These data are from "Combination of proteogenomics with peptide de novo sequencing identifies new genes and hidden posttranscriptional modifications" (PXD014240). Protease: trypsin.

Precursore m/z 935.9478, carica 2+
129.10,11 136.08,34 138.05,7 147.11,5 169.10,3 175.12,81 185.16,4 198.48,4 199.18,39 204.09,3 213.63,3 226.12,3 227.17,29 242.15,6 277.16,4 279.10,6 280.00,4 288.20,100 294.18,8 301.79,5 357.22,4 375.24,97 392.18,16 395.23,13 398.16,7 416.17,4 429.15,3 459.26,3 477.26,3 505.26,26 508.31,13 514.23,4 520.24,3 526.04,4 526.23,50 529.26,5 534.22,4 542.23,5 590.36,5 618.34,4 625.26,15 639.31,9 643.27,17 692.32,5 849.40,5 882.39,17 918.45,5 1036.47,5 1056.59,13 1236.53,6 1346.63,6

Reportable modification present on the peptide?
Yes, the peptide carries trioxidation on C13.

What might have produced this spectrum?
LIYDLQDQGGELC[Trioxidation]SLR
Probability: 0.90

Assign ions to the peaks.
  288.20 y2
  375.24 y3
  175.12 y1
  526.23 y4
  199.18 a2
  136.08 Imm-Y
  227.17 b2
  505.26 b4
  882.39 y8
  392.18 IYD internal
  639.31 y5
  242.15 LQ internal
  1236.53 y11-17
  279.10 YD internal
  590.36 a5
  357.22 y3-18
  277.16 IY internal
  618.34 b5
  520.24 YDLQ internal

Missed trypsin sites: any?
Count: 0.

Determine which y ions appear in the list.
y1, y2, y3, y4, y5 and y8.